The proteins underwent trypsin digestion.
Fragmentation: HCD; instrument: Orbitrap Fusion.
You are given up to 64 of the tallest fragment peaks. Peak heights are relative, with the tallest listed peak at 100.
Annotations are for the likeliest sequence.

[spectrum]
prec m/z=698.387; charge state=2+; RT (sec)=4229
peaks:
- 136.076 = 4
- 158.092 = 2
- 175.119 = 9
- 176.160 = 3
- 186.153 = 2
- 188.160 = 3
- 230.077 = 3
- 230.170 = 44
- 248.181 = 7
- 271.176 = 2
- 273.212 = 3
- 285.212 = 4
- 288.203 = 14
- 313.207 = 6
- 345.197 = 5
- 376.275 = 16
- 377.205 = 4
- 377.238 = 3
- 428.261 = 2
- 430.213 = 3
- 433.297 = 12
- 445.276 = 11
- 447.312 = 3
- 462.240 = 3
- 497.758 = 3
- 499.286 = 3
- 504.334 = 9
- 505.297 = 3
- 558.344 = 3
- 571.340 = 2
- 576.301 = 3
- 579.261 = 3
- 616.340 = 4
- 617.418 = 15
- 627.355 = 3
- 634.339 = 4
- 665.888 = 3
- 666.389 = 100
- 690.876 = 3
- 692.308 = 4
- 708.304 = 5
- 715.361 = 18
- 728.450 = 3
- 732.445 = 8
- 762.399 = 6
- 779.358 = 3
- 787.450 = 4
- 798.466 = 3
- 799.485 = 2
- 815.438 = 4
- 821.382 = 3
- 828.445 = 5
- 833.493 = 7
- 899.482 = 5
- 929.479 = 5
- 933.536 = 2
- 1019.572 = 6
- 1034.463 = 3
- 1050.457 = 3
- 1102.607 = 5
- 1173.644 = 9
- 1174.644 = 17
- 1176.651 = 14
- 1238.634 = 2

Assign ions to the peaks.
precursor-CH4SO^2+	666.389
cleaved tag	230.170
b4-CH4SO	715.361
y1	376.275
y4	617.418
y2	433.297
y3	504.334
y5	732.445
y6	833.493
y7	1019.572
b6-CH4SO	899.482
b5-CH4SO	828.445
b1	377.205
b4	779.358
b2-CH4SO	499.286

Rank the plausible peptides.
[TMT6plex]-M[Oxidation]WTDLAGK[TMT6plex]
Conf.: 99%
Next best: none close